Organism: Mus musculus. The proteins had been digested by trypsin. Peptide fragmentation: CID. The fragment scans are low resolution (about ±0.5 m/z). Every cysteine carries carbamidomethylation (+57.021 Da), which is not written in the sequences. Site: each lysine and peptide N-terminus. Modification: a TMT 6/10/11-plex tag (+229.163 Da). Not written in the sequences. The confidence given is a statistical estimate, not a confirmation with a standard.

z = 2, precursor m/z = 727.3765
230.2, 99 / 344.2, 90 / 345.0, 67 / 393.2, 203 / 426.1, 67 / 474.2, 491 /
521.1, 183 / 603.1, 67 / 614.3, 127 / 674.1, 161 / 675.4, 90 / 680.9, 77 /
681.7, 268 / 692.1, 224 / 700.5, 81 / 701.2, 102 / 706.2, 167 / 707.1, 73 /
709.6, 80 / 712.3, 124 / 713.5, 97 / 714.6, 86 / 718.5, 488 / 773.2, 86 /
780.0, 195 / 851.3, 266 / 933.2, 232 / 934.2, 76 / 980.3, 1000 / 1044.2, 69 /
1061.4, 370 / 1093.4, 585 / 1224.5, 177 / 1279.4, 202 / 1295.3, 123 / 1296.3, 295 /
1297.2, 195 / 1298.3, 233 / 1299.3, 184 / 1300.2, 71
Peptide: YQCVAELWR
Est. probability: 0.99
Other candidates: -
Elemental formula: C63[13C]4H101N16[15N]O17S | Share of listed intensity explained: 62% | Taxon: Mus musculus | Residues whose order the peaks leave open: none
Fragment assignments:
* 980.3 = b6
* 1093.4 = b7
* 474.2 = y3
* 718.5 = prec-H2O++
* 1061.4 = y8
* 851.3 = b5
* 933.2 = y7
* 393.2 = b1
* 1279.4 = b8
* 780.0 = b4
* 521.1 = b2
* 674.1 = y5
* 344.2 = y2-NH3
* 773.2 = y6
* 680.9 = b3
* 934.2 = y7 isotope
* 1044.2 = y8-NH3
* 603.1 = y4